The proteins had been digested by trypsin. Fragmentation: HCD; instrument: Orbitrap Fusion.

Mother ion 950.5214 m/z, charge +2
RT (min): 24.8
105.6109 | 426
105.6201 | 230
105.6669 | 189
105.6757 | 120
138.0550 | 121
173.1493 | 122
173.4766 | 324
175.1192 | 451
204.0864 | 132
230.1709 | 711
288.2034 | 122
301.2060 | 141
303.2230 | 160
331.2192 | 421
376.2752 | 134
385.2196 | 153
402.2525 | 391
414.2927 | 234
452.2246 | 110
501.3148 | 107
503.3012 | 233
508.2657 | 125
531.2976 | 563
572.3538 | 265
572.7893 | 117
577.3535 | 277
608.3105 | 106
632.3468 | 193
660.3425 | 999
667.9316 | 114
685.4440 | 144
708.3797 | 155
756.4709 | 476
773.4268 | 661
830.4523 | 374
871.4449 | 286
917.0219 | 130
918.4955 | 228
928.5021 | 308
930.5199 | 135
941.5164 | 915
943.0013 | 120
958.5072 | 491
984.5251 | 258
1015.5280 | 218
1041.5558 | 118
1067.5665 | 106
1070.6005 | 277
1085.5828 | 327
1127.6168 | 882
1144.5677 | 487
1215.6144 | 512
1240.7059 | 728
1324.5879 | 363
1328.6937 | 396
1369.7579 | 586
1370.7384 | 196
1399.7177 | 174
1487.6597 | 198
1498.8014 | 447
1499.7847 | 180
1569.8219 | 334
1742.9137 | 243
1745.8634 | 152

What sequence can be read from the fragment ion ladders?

The precursor appears at m/z 950.5214 with charge 2+; its neutral mass is 1899.028 Da.

In the y series, reading runs from the C-terminus and begins at water plus a proton (19.018):
y1 175.1192: +156.1014 = R
y2 288.2034: +113.0842 = L/I
y4 501.3148: +213.1114 = a gap (could be G + R, or N + V, in either order)
y5 572.3538: +71.0390 = A
y6 685.4440: +113.0902 = L/I
y7 756.4709: +71.0269 = A
y 1070.6005: +314.1296 = a gap (could be Q + W, in either order)
y 1127.6168: +57.0163 = G
y 1240.7059: +113.0891 = L/I
y 1369.7579: +129.0520 = E
y 1569.8219: +200.0640 = a gap (could be A + E, in either order)
Step from the final y ion to the whole peptide (MH+): 330.21 = T with the terminal +229.16

b ladder, read from the N-terminal end, beginning with a proton (1.007):
b1 331.2192: +330.2119 = T with the terminal +229.16
b2 402.2525: +71.0333 = A
b3 531.2976: +129.0451 = E
b4 660.3425: +129.0449 = E
b5 773.4268: +113.0843 = L/I
b6 830.4523: +57.0255 = G
b7 958.5072: +128.0549 = Q
b8 1015.5280: +57.0208 = G
b9 1144.5677: +129.0397 = E
b10 1215.6144: +71.0467 = A
b11 1328.6937: +113.0793 = L/I
b12 1399.7177: +71.0240 = A
b13 1498.8014: +99.0837 = V
Last b ion to MH+ minus water: 383.22 = residues left unassigned

Between the cleavages of b 1498.8014 and y 288.2034, by the precursor mass: 114.04 = N

With a calculated mass of 1899.026 Da, [TMT6plex]-TAEELGQGEAIAVNLR is the matched peptide. The steps do not tell L from I, so the letters chosen there are not shown by the ladders.

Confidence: firm
Assigned peaks:
175.1192,y1
288.2034,y2
501.3148,y4
572.3538,y5
685.4440,y6
756.4709,y7
1070.6005,y10
1127.6168,y11
1240.7059,y12
1369.7579,y13
1569.8219,y15
331.2192,b1
402.2525,b2
531.2976,b3
660.3425,b4
773.4268,b5
830.4523,b6
958.5072,b7
1015.5280,b8
1144.5677,b9
1215.6144,b10
1328.6937,b11
1399.7177,b12
1498.8014,b13
385.2196,y3-NH3
303.2230,a1
503.3012,a3
632.3468,a4
941.5164,parent-H2O++
230.1709,intact tag